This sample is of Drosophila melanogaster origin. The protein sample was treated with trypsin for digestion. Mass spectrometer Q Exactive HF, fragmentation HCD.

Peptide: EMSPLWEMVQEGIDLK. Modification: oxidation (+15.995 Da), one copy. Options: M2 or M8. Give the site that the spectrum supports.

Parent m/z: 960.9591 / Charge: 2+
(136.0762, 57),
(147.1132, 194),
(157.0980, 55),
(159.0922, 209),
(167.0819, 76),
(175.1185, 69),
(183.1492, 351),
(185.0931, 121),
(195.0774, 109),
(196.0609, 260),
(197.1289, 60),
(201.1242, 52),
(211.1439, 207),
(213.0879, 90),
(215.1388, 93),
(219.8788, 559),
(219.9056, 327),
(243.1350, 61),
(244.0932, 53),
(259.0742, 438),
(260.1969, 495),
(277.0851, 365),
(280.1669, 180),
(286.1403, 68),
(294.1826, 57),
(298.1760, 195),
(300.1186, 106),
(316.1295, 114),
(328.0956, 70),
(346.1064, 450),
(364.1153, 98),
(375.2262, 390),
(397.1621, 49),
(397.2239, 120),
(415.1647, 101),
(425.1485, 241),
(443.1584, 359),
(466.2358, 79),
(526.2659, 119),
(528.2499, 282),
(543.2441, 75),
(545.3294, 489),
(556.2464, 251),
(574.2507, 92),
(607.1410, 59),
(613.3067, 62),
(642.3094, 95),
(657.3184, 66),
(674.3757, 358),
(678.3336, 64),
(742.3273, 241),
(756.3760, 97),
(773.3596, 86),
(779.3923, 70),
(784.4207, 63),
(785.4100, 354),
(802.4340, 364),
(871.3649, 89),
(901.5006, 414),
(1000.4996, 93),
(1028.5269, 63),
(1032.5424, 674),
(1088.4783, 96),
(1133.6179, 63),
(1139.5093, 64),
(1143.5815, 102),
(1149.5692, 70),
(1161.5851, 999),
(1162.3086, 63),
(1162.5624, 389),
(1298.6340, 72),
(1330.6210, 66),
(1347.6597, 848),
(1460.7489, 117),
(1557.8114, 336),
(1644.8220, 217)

Answer: M2 (EM(+15.99)SPLWEMVQEGIDLK). Evidence: y9 at 1032.5424, y10 at 1161.5851 and y11 at 1347.6597. Fits M2. Does not fit M8.

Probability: 99%
Peak identities: y1 147.11; int. SP-CO 157.10; imm(W) 159.09; int. SP-H2O 167.08; int. PL-CO 183.15; int. SP 185.09; int. PL 211.14; b2-CH4SO 213.09; b2-H2O 259.07; y2 260.20; b2 277.09; int. SPL-H2O 280.17; int. GID 286.14; int. SPL 298.18; b3-CH4SO 300.12; int. WE 316.13; b3-H2O 346.11; b3 364.12; y3 375.23; int. PLW 397.22; b4-H2O 443.16; int. PLWE 526.27; y5 545.33; b5-H2O 556.25; b5 574.25; y6 674.38; b6-H2O 742.33; int. PLWEMV 756.38; y13^2 779.39; y7-H2O 784.42; y7-NH3 785.41; y7 802.43; b7-H2O 871.36; y8 901.50; y9 1032.54; y10-H2O 1143.58; y10 1161.59; y11-NH3 1330.62; y11 1347.66; y12 1460.75; y13 1557.81; y14 1644.82